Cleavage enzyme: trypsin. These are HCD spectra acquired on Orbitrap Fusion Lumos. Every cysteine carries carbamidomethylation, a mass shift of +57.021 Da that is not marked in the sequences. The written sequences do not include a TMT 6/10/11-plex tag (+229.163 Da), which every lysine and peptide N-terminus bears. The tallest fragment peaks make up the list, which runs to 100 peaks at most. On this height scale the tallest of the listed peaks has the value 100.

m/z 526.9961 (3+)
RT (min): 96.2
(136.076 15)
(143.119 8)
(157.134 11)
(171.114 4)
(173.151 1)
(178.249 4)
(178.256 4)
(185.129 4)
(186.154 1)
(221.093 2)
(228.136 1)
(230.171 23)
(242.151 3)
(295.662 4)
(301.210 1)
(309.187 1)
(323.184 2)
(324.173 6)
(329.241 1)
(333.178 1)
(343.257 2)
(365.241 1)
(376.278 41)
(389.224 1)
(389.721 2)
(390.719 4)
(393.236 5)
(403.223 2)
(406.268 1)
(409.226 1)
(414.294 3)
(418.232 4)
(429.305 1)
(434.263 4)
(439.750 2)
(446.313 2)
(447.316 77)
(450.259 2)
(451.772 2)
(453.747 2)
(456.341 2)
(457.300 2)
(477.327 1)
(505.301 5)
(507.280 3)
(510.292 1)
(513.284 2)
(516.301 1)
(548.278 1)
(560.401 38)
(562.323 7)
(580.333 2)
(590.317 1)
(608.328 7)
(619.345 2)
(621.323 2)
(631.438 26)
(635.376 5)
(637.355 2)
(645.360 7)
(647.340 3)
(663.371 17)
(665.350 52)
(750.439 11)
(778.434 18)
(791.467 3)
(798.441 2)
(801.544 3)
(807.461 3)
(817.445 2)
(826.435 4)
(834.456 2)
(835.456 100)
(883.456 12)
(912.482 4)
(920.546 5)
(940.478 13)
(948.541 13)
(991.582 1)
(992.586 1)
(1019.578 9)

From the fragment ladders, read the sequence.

Neutral mass 1577.966 Da (precursor m/z 526.9961, 3+).

y ladder from the C-terminus, baseline water + proton = 19.018:
y1 376.278: +357.260 = K(+229.16)
y2 447.316: +71.038 = A
y3 560.401: +113.085 = L/I
y4 631.438: +71.037 = A
y6 801.544: +170.106 = a gap consistent with A + V, or G + L/I
How far from the last y ion to MH+? 777.43 = residues not identified by this step

b series, N-terminal end first, starting from the mass of a proton (1.007):
b1 393.236: +392.229 = Y with the terminal +229.16
b2 450.259: +57.023 = G
b3 507.280: +57.021 = G
b4 608.328: +101.048 = T
b5 665.350: +57.022 = G
b6 778.434: +113.084 = L/I
b7 835.456: +57.022 = G
b8 948.541: +113.085 = L/I
b9 1019.578: +71.037 = A
MH+ minus water minus the last b ion: 541.39 = residues not identified by this step

Answer: the peptide is YGGTGLGLALAK, with calculated mass 1577.955 Da. These steps cannot tell L from I.

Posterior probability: 99%
Fragment assignments: Y immonium (136.076); internal-GL-CO (143.119); internal-LA-CO (157.134); internal-GL (171.114); internal-LA (185.129); internal-GLG (228.136); whole tag (230.171); internal-GLA (242.151); a1 (365.241); y1 (376.278); b1 (393.236); y2-H2O (429.305); y2 (447.316); b2 (450.259); b3 (507.280); y3 (560.401); a4 (580.333); b4-H2O (590.317); b4 (608.328); y4 (631.438); a5 (637.355); b5-H2O (647.340); b5 (665.350); a6 (750.439); b6 (778.434); y6 (801.544); a7 (807.461); b7-H2O (817.445); b7 (835.456); a8 (920.546); b8 (948.541); a9 (991.582); a9 iso1 (992.586); b9 (1019.578)